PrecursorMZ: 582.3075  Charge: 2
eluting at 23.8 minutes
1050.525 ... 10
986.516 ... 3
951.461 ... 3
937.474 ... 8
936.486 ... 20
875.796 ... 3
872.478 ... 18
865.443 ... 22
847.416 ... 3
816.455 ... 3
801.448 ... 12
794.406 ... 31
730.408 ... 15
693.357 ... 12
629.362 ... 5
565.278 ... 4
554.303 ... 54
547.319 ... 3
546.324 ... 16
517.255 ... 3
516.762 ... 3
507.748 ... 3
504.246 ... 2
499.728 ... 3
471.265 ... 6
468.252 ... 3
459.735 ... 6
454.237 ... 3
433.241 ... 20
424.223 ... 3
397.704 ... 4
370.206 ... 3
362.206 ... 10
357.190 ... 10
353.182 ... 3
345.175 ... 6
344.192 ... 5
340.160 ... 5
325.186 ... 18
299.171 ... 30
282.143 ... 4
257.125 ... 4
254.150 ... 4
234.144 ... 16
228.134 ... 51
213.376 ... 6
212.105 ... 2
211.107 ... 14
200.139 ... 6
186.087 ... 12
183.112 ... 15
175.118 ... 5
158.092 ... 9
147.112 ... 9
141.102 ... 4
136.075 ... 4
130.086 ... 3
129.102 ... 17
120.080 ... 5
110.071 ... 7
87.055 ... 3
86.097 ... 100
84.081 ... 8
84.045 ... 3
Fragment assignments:
imm(Q-NH3) 84.05
imm(K-NH3) 84.08
imm(L/I) 86.10
imm(N) 87.06
y1-H2O 129.10
y1-NH3 130.09
y1 147.11
int. NA-CO 158.09
int. NA 186.09
a2 200.14
b2-NH3 211.11
b2 228.13
y2 234.14
int. NAA 257.13
b3-NH3 282.14
b3 299.17
y3-H2O 344.19
y3-NH3 345.18
b4-NH3 353.18
y3 362.21
b4 370.21
y7++ 397.70
y8-H2O++ 424.22
y4 433.24
y9-H2O++ 459.74
y10-H2O++ 516.76
y10-NH3++ 517.26
y5 546.32
y6-CH4SO 629.36
y6 693.36
y7-CH4SO 730.41
y7 794.41
y8-CH4SO 801.45
y8 865.44
y9-CH4SO 872.48
y9 936.49
y10 1050.53
Best candidate: INAATM[Oxidation]IAQSK - 0.70 or INAATM[Oxidation]LAQSK - 0.25
Precursor neutral mass: 1162.600 Da

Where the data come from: This one is from Maribacter sp. MAR_2009_72. The sample: strain: MAR_2009_72 (DSM 29384); material: cells; medium: HaHa_100V with 0.3 g/L casamino acids; treatment: galactose; dose: 2 g/L; time: harvest at OD600 0.25. Proteolysis: trypsin. The peptide ions were fragmented by HCD; the mass spectrometer was Q Exactive HF.